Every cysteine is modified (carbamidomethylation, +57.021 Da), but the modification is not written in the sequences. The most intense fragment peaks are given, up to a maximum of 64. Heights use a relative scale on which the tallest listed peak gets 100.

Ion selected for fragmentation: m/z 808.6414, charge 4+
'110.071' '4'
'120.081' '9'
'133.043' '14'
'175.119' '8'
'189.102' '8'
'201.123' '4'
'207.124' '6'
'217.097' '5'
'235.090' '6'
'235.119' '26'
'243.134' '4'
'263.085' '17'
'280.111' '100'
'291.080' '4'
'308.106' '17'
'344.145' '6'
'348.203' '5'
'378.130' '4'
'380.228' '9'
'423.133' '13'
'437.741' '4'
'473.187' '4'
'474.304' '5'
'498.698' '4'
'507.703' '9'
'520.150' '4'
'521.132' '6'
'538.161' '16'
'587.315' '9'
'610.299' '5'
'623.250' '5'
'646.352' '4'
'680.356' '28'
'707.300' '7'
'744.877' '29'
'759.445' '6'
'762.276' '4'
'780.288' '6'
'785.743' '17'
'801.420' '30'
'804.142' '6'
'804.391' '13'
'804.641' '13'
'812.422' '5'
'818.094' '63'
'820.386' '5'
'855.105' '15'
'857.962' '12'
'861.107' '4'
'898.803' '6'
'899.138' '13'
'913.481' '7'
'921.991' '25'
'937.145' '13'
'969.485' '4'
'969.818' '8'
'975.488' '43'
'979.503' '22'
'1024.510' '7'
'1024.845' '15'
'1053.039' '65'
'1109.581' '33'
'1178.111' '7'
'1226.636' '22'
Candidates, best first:
#1 CFDDIEPHIFDQLIEWGLEDRELSVR	0.99
PTMs: only the fixed ones; Molecular formula: C144H215N37O46S; Intensity explained: 89%; Neutral mass: 3230.536 Da
Fragment ions:
y1	175.12
y4	474.30
y6	759.45
y6^2+	380.23
y7^2+	437.74
y10^2+	587.32
y11^2+	680.36
y12^2+	744.88
y13^2+	801.42
y14^2+	857.96
y15^2+	921.99
y16^2+	979.50
y17^2+	1053.04
y18^2+	1109.58
y19^2+	1178.11
y19^3+	785.74
y20^2+	1226.64
y20^3+	818.09
y21^3+	861.11
y22^3+	898.80
y23^3+	937.15
y24^3+	975.49
y25^3+	1024.51
b2	308.11
b3	423.13
b4	538.16
b6	780.29
b8^2+	507.70
y15-17^2+	913.48
b4-18	520.15
b6-18	762.28
b8-18^2+	498.70
a1	133.04
a2	280.11
p-18^4+	804.14
p-17^4+	804.39
int LS	201.12
int PH-28	207.12
int PH	235.12
int IE	243.13
int DDI	344.15
int PHI	348.20
int FDD	378.13
int DDIE	473.19
int PHIFD	610.30
immonium H	110.07
immonium F	120.08
p-17^4+ M+1	804.64
y22^3+ M+1	899.14
y25^3+ M+1	1024.85

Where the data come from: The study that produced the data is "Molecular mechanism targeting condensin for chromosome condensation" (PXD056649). The sample analysed here came from Saccharomyces cerevisiae. The sample: material: recombinant full-length Sgo1 with condensin holo-complex; treatment: BS3 crosslinking; extract: gel band, GluC then trypsin digest. Protease: trypsin. Acquisition instrument: Orbitrap Fusion Lumos.